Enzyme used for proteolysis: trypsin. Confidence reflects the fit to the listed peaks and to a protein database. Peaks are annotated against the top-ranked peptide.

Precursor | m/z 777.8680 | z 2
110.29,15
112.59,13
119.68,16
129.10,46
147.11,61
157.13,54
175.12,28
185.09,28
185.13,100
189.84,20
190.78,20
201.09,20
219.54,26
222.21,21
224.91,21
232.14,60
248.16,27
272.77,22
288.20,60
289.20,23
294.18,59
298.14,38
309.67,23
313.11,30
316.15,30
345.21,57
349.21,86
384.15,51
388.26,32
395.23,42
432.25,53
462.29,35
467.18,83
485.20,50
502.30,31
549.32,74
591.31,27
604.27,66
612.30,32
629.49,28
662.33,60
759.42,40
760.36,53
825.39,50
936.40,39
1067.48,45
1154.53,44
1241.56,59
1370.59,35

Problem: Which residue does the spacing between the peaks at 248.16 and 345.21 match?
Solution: It works out to 97.05, which fits proline (P) (residue mass 97.05).

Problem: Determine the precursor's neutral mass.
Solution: From (m/z − 1.00728) × 2 we get 1553.721 Da.

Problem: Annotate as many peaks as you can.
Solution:
* 147.11 = y1 +K
* 248.16 = y2 +T
* 345.21 = y3 +P
* 432.25 = y4 +S
* 662.33 = y6 +TE
* 825.39 = y7 +Y
* 1154.53 = y10 +SNQ
* 1241.56 = y11 +S
* 1370.59 = y12 +E
* 185.13 = b2 +LA
* 129.10 = y1-18
* 157.13 = a2

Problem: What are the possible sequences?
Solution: LAESSNQYTESPTK
Estimated confidence: 99%
Other contenders: none